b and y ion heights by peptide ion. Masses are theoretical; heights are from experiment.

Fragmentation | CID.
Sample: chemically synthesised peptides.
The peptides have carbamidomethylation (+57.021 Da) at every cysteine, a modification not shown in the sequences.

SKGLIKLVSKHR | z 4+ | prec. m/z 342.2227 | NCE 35
384.252   100 [y10+++]; 312.178   49 [y2+]; 370.755   45 [b7++]
175.119   37 [y1+]; 434.280   36 [y7++]; 156.593   34 [y2++]
397.924   31 [b11+++]; 527.305   28 [y4+]; 314.213   20 [b6++]
327.550   19 [y8+++]; 386.240   18 [b4+]; 426.950   18 [y11+++]
490.822   16 [y8++]; 499.324   16 [b5+]; 247.157   15 [y6+++]
440.273   14 [y3+]; 216.134   13 [b2+]; 264.156   11 [y4++]
420.289   9 [b8++]; 289.856   7 [y7+++]; 463.805   5 [b9++]
547.364   5 [y9++]; 352.238   4 [b10+++]; 627.419   4 [b6+]
147.429   3 [y3+++]; 365.245   3 [y9+++]; 575.875   3 [y10++]
626.373   3 [y5+]; 176.440   2 [y4+++]; 220.640   2 [y3++]
309.539   2 [b9+++]; 739.457   2 [y6+]; 247.506   1 [b7+++]
250.166   1 [b5++]; 740.503   1 [b7+]; 839.571   1 [b8+]

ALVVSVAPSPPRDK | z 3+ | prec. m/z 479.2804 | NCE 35
626.356   100 [y12++]; 576.822   63 [y11++]; 527.288   48 [y10++]
185.128   20 [b2+]; 418.241   18 [y3+]; 284.197   15 [b3+]
470.297   9 [b5+]; 383.265   8 [b4+]; 434.238   8 [y8++]
398.719   6 [y7++]; 645.364   5 [b13++]; 612.346   3 [y5+]
587.851   2 [b12++]; 569.366   1 [b6+]; 796.431   1 [y7+]

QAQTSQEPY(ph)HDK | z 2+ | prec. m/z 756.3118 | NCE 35
739.281   100 [y5+]; 592.735   16 [y9++]; 1083.414   14 [y8+]
656.764   10 [y10++]; 692.282   5 [y11++]; 498.695   4 [y7++]
773.342   4 [b7+]; 328.162   3 [b3+]; 644.300   3 [b6+]
868.324   3 [y6+]; 262.140   2 [y2+]; 516.241   2 [b5+]
642.228   2 [y4+]; 683.259   2 [b11++]; 996.382   2 [y7+]
542.211   1 [y8++]

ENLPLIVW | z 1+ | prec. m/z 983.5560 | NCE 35
779.466   100 [b7+]; 680.398   42 [b6+]; 627.386   29 [y5+]
567.314   7 [b5+]; 740.471   4 [y6+]; 357.177   2 [b3+]

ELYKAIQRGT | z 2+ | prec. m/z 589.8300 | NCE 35
645.368   100 [y6+]; 574.331   69 [y5+]; 525.309   51 [y9++]
468.767   45 [y8++]; 461.247   31 [y4+]; 773.463   24 [y7+]
501.790   22 [b8++]; 530.301   22 [b9++]; 387.235   18 [y7++]
605.329   16 [b5+]; 936.526   13 [y8+]; 534.292   12 [b4+]
243.134   9 [b2+]; 359.710   9 [b6++]; 406.197   9 [b3+]
718.413   9 [b6+]; 1049.610   7 [y9+]; 287.669   6 [y5++]
333.188   6 [y3+]; 846.472   4 [b7+]